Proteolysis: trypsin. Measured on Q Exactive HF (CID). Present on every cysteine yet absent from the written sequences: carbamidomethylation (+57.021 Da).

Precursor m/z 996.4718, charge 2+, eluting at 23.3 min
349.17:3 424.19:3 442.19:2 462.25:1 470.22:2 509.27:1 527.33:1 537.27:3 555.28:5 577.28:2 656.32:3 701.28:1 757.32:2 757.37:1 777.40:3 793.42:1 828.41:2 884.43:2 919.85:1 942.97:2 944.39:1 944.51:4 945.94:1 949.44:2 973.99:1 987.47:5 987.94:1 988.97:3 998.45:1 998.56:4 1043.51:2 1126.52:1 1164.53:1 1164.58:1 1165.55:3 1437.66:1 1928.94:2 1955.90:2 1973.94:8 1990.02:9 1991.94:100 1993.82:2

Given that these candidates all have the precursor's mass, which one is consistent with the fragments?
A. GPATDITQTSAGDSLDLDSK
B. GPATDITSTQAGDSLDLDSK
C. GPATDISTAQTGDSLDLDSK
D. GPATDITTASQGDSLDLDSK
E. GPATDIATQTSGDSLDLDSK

Option D, GPATDITTASQGDSLDLDSK. Number of matched b and y ions: 10 for A, 10 for B, 9 for C, 13 for D and 9 for E.

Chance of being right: 99%
Identified fragments: y3 = 349.17, b5-H2O = 424.19, b5 = 442.19, y4 = 462.25, b6-H2O = 537.27, b6 = 555.28, y5 = 577.28, b7 = 656.32, b8 = 757.37, y7 = 777.40, b9 = 828.41, y9 = 949.44, prec-H2O^2+ = 987.47, b11 = 1043.51, y11 = 1164.53, y14 = 1437.66, prec = 1991.94